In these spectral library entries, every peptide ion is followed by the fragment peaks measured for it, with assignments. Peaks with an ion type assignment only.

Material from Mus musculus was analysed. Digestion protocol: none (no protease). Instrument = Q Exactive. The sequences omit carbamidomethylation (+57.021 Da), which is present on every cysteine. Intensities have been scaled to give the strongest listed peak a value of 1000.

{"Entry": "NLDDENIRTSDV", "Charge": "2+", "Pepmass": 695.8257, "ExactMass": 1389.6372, "peaks": [[200.139,1000,"a2"],[211.107,88,"b2-NH3"],[228.134,266,"b2"],[233.113,64,"y2"],[343.161,58,"b3"],[577.292,239,"y5"],[690.378,74,"y6"],[804.418,196,"y7"],[933.461,156,"y8"],[1048.489,322,"y9"],[1145.501,72,"y10-H2O"],[1163.513,888,"y10"]]}
Estimated confidence: high

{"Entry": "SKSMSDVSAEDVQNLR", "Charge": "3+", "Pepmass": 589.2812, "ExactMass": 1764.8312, "peaks": [[102.055,508,"Imm-E"],[175.118,451,"y1"],[402.245,424,"y3"],[530.304,994,"y4"],[629.371,516,"y5"],[636.255,353,"b6"],[735.331,280,"b7"],[744.396,1000,"y6"],[873.439,694,"y7"],[1031.512,273,"y9"]]}
Estimated confidence: fairly high

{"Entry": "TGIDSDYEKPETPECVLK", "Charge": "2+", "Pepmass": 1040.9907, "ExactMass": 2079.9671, "peaks": [[129.102,191,"y1-H2O"],[130.086,53,"y1-NH3"],[136.075,59,"Imm-Y"],[147.112,79,"y1"],[227.102,59,"int. PE"],[260.196,119,"y2"],[387.135,53,"int. PEC"],[387.188,106,"b4"],[486.199,64,"int. PECV"],[519.295,98,"y4"],[589.244,109,"b6"],[734.292,44,"b7-H2O"],[745.389,294,"y6"],[752.299,52,"b7"],[846.435,127,"y7"],[881.348,127,"b8"],[1009.442,127,"b9"],[1054.522,75,"y9-H2O"],[1072.530,1000,"y9"],[1200.625,268,"y10"],[1318.572,49,"b12-H2O"],[1329.665,94,"y11"],[1336.586,122,"b12"],[1492.738,110,"y12"],[1607.754,58,"y13"],[1694.781,241,"y14"]]}
Estimated confidence: high